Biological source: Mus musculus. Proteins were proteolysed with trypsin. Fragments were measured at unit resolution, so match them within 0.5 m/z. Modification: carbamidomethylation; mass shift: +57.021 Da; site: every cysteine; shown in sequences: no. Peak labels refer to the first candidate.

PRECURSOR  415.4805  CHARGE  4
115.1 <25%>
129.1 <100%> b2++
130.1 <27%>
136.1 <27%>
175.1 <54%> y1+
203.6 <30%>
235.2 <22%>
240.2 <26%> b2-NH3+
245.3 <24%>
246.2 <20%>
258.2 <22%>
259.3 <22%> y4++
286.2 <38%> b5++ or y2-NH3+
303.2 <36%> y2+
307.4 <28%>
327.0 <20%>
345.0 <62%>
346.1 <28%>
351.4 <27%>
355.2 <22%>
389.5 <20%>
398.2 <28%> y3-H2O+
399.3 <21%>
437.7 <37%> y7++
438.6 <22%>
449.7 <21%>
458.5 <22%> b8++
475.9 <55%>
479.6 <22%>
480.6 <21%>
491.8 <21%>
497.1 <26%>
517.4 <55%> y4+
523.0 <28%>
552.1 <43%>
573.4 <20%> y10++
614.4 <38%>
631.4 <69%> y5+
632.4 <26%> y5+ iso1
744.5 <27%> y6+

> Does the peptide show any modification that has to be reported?
No modifications to list.

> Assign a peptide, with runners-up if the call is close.
* KKPCGQSEINTLKR - secure, 99%

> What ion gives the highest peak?
The annotation at m/z 129.1 is b2++, which stands for the first 2 residues (KK), charge 2+.

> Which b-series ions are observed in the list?
b2 and b8.